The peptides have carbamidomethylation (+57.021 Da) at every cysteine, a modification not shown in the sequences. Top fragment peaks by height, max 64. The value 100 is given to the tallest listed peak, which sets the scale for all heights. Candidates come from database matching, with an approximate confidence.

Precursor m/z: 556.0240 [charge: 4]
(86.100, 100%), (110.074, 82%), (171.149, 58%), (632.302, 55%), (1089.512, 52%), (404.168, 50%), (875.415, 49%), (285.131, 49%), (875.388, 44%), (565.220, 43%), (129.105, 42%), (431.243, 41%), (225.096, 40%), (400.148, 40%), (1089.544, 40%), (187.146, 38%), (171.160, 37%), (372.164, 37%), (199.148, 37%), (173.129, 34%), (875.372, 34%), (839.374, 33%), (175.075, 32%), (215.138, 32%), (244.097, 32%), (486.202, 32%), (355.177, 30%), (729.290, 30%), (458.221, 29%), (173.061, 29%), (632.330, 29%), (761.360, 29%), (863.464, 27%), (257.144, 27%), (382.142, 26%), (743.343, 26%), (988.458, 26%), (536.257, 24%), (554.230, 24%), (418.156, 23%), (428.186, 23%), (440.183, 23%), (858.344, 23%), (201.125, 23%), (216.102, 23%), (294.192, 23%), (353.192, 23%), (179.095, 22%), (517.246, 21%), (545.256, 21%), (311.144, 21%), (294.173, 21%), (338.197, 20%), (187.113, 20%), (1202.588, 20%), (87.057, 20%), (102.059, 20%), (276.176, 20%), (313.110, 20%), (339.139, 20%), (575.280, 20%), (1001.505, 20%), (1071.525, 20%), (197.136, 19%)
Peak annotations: 431.243 = y3, 761.360 = y7, 875.388 = y8, 1089.544 = y10, 545.256 = b6, 743.343 = y7-H2O, 1071.525 = y10-H2O, 536.257 = y10-H2O²⁺, 171.149 = a2, 87.057 = immonium N, 110.074 = immonium H
Peptide candidates:
- VVSSDGATTNSITLNEGGSHFK (prob. 0.60)

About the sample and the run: The proteins were cleaved with trypsin.